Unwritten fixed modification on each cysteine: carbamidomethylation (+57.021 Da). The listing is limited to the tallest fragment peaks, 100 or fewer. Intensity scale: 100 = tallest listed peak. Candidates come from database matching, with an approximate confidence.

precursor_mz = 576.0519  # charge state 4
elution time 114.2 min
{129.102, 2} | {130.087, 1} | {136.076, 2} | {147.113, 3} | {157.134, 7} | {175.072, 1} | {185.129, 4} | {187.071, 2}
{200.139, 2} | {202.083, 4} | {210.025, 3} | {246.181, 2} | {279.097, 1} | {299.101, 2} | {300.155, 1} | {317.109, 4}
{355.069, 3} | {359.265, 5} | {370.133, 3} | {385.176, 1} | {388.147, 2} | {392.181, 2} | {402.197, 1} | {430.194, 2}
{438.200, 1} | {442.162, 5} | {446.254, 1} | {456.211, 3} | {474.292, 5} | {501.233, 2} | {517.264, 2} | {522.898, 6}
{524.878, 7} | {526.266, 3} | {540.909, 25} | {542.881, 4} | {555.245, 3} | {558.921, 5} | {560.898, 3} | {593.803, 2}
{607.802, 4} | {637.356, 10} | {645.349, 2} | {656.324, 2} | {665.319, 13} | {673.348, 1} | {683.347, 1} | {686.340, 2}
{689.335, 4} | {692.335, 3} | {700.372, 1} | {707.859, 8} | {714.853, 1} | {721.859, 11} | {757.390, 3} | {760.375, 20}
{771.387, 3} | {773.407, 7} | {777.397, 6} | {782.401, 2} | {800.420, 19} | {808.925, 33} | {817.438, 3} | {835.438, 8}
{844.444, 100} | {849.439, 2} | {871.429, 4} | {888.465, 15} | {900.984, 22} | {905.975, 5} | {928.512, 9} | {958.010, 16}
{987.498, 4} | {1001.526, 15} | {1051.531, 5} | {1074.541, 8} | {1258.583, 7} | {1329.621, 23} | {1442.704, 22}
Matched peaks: 147.113 = y1+, 246.181 = y2+, 359.265 = y3+, 474.292 = y4+, 637.356 = y5+, 800.420 = y6+, 928.512 = y7+, 773.407 = y13++, 808.925 = y14++, 844.444 = y15++, 900.984 = y16++, 958.010 = y17++, 1001.526 = y18++, 185.129 = b2+, 300.155 = b3+, 501.233 = b5+, 129.102 = y1-H2O+, 130.087 = y1-NH3+, 782.401 = y6-H2O+, 835.438 = y15-H2O++, 157.134 = a2+, 187.071 = int AD, 202.083 = int SN, 279.097 = int YD, 299.101 = int DSN-H2O, 317.109 = int DSN, 388.147 = int ADSN, 392.181 = int YDL, 430.194 = int DSNI, 442.162 = int YYD, 446.254 = int AAFR, 555.245 = int YYDL, 136.076 = immonium Y
Shortlist: {"LADSNIAAFRGAADKYYDLVK": "99%"}
Mods: none
Elemental formula: C104H161N27O32
Precursor error: -0.7 ppm
Intensity explained: 54%
Bond coverage: 14 of 20
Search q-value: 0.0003
Source protein: Uncharacterized protein (CHLRE_09g405500v5, A0A2K3DF70)
Species: Chlamydomonas reinhardtii
Observed mass: 2300.178 Da

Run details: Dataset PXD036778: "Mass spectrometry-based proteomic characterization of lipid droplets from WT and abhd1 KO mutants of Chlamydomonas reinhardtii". Species of origin: Chlamydomonas reinhardtii. Recorded for this sample: material: isolated lipid droplets; treatment: nitrogen starvation; genotype: wild type. Enzymatic digestion was performed using trypsin. Acquisition was done on Q Exactive HF.